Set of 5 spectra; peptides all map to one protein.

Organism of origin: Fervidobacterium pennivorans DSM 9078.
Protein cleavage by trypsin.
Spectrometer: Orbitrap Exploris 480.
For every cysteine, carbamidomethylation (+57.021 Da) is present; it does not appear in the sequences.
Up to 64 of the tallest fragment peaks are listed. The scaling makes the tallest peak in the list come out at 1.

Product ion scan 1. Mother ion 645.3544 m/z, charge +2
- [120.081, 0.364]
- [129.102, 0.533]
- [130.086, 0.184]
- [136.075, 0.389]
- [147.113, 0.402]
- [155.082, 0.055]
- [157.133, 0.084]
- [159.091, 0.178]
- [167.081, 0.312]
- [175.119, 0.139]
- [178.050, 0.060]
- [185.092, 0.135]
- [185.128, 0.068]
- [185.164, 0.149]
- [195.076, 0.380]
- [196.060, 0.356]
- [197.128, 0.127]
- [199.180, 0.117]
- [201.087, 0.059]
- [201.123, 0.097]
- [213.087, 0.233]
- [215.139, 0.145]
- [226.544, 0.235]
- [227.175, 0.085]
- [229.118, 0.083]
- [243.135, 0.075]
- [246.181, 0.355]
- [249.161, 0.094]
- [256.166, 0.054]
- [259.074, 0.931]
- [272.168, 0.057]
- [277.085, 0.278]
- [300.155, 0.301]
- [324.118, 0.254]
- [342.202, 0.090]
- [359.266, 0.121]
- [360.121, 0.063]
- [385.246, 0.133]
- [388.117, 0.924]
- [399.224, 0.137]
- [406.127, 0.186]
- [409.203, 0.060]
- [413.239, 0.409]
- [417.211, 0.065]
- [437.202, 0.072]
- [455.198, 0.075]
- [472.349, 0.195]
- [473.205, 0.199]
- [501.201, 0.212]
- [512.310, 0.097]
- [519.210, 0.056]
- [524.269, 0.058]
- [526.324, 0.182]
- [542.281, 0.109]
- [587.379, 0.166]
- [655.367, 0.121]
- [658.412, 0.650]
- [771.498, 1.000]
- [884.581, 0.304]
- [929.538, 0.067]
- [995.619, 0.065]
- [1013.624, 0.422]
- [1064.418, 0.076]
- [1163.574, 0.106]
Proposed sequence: EM(ox)EIIADLIVK, 0.99
Fragment assignments: 147.113 = y1; 246.181 = y2; 359.266 = y3; 472.349 = y4; 587.379 = y5; 658.412 = y6; 771.498 = y7; 884.581 = y8; 1013.624 = y9; 277.085 = b2; 406.127 = b3; 519.210 = b4; 129.102 = y1-18; 130.086 = y1-17; 995.619 = y9-18; 213.087 = b2-64; 259.074 = b2-18; 388.117 = b3-18; 501.201 = b4-18; 157.133 = internal IA-28; 185.128 = internal IA; 199.180 = internal II-28; 201.123 = internal DL-28; 215.139 = internal EI-28; 227.175 = internal II; 229.118 = internal DL; 243.135 = internal EI; 300.155 = internal IAD; 342.202 = internal DLI; 413.239 = internal IIAD

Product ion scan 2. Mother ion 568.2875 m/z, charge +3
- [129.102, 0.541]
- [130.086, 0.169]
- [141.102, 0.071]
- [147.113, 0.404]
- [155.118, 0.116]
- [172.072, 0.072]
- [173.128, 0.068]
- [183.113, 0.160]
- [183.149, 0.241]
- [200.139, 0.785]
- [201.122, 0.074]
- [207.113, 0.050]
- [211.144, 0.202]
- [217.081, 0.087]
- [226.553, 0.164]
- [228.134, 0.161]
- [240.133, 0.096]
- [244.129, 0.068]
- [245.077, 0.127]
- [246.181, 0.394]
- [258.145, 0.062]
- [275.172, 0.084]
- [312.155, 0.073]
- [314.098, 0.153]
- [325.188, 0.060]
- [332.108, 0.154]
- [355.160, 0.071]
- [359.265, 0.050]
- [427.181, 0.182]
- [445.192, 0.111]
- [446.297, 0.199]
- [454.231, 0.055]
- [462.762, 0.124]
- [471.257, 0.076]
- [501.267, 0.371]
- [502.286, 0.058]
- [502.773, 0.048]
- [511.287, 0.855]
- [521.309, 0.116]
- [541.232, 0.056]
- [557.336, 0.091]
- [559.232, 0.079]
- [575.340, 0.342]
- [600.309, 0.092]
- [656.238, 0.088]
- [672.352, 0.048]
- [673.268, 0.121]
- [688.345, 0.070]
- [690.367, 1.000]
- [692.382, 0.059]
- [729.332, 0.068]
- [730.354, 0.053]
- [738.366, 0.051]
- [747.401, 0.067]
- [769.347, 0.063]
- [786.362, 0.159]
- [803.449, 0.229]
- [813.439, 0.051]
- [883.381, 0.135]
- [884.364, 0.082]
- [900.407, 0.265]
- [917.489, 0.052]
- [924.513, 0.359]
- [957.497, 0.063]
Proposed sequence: NIKDEEGNIDESIVK, 0.99
Fragment assignments: 147.113 = y1; 246.181 = y2; 359.265 = y3; 446.297 = y4; 575.340 = y5; 690.367 = y6; 803.449 = y7; 917.489 = y8; 738.366 = y13^2+; 228.134 = b2; 471.257 = b4; 786.362 = b7; 900.407 = b8; 129.102 = y1-18; 130.086 = y1-17; 672.352 = y6-18; 957.497 = y9-17; 454.231 = b4-17; 883.381 = b8-17; 200.139 = a2; 172.072 = internal GN; 173.128 = internal SI-28; 183.113 = internal SI-18; 201.122 = internal SI; 217.081 = internal ES; 244.129 = internal KD; 245.077 = internal DE; 314.098 = internal DES-18; 332.108 = internal DES; 445.192 = internal IDES

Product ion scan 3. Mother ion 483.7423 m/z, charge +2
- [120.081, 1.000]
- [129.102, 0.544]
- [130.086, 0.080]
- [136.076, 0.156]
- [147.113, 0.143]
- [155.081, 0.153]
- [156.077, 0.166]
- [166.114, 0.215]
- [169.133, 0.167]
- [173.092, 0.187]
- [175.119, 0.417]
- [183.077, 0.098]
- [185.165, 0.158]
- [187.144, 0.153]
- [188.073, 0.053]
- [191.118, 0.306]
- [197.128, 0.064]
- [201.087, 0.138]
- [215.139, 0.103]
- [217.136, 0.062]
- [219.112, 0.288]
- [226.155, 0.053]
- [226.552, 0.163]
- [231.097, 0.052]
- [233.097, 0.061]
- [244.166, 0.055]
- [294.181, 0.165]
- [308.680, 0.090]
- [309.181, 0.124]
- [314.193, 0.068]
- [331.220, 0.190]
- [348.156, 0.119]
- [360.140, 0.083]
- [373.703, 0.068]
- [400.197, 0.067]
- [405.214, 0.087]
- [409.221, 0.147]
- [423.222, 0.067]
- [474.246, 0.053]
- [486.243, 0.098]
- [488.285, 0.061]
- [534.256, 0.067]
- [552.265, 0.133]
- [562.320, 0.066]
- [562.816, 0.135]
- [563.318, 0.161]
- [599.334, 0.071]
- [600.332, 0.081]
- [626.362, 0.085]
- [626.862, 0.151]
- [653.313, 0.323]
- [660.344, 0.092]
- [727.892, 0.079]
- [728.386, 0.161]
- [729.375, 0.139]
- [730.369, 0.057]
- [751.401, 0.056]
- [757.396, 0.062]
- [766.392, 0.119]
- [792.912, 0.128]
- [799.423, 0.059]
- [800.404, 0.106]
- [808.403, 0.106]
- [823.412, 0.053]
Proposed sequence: EALTEEFK, 0.99
Fragment assignments: 147.113 = y1; 294.181 = y2; 423.222 = y3; 552.265 = y4; 653.313 = y5; 766.392 = y6; 201.087 = b2; 129.102 = y1-18; 130.086 = y1-17; 405.214 = y3-18; 534.256 = y4-18; 183.077 = b2-18; 173.092 = a2; 360.140 = internal TEE; 120.081 = immonium F

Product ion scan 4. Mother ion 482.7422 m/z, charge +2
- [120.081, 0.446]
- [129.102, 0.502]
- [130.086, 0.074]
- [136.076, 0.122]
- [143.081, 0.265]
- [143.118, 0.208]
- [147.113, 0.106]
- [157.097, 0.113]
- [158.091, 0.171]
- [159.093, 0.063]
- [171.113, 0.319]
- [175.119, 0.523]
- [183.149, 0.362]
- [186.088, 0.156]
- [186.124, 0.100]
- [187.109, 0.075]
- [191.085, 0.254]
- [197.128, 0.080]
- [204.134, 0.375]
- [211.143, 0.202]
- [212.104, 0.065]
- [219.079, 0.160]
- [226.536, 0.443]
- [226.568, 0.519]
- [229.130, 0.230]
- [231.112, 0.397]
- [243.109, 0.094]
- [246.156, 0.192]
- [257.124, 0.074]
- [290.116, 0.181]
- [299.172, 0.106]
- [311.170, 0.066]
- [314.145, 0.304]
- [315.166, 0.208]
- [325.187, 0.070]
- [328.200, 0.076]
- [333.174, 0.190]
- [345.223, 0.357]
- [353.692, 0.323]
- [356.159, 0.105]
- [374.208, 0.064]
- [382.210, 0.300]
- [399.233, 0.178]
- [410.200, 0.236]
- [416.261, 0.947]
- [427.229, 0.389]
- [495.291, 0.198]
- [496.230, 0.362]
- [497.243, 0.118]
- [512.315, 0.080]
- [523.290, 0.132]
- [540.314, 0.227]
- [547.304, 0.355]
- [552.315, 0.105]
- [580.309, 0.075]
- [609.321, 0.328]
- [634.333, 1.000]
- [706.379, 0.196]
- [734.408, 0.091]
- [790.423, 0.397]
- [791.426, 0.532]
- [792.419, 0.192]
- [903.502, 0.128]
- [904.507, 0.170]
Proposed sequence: (pyro)-QFPLYEGK, 0.99
Fragment assignments: 147.113 = y1; 204.134 = y2; 333.174 = y3; 496.230 = y4; 609.321 = y5; 706.379 = y6; 353.692 = y6^2+; 427.229 = y7^2+; 356.159 = b3; 129.102 = y1-18; 130.086 = y1-17; 186.124 = y2-18; 187.109 = y2-17; 315.166 = y3-18; 231.112 = a2; 374.208 = internal PLY; 120.081 = immonium F; 136.076 = immonium Y

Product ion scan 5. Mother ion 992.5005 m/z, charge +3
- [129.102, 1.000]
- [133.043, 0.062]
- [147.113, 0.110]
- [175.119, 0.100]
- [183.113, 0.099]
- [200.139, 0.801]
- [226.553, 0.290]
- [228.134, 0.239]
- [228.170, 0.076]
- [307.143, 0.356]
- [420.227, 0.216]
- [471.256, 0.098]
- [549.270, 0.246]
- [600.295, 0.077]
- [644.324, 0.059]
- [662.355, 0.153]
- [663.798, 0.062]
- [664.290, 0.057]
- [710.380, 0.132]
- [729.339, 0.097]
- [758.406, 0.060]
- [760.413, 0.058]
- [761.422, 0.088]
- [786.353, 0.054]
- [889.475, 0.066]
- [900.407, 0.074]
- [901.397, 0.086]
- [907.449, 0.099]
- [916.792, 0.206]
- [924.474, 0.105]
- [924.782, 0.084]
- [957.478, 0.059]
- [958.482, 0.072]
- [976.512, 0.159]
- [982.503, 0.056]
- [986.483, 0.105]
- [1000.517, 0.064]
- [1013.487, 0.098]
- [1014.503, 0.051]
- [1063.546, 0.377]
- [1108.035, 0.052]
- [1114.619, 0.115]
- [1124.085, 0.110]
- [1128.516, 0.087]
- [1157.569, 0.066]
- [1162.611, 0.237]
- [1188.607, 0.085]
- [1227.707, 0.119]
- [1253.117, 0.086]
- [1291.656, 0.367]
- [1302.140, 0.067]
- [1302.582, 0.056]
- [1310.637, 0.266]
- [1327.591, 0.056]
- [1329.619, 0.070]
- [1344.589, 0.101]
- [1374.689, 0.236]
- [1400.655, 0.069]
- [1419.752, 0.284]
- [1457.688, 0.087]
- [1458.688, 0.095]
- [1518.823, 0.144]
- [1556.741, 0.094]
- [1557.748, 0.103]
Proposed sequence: NIKDEEGNIDESIVKEVSSQVIELCK, 0.99
Fragment assignments: 147.113 = y1; 307.143 = y2; 420.227 = y3; 549.270 = y4; 662.355 = y5; 761.422 = y6; 889.475 = y7; 976.512 = y8; 1063.546 = y9; 1162.611 = y10; 1291.656 = y11; 1419.752 = y12; 710.380 = y12^2+; 1518.823 = y13; 1124.085 = y20^2+; 1188.607 = y21^2+; 1253.117 = y22^2+; 1310.637 = y23^2+; 1374.689 = y24^2+; 916.792 = y24^3+; 228.134 = b2; 471.256 = b4; 600.295 = b5; 729.339 = b6; 786.353 = b7; 900.407 = b8; 1013.487 = b9; 1128.516 = b10; 1344.589 = b12; 1457.688 = b13; 1556.741 = b14; 907.449 = b16^2+; 1108.035 = b20^2+; 1157.569 = b21^2+; 129.102 = y1-18; 663.798 = b12-18^2+; 664.290 = b12-17^2+; 200.139 = a2; 228.170 = internal VK; 133.043 = immonium C(cam); 1458.688 = b13 M+1; 1557.748 = b14 M+1

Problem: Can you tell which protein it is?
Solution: Serine hydroxymethyltransferase (glyA, H9UAC1).

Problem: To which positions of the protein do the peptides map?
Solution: EALTEEFK (274-281), EMEIIADLIVK (374-384), NIKDEEGNIDESIVK (388-402), NIKDEEGNIDESIVKEVSSQVIELCK (388-413), QFPLYEGK (414-421).

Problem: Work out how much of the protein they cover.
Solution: 53 of 425 amino acid residues (12%).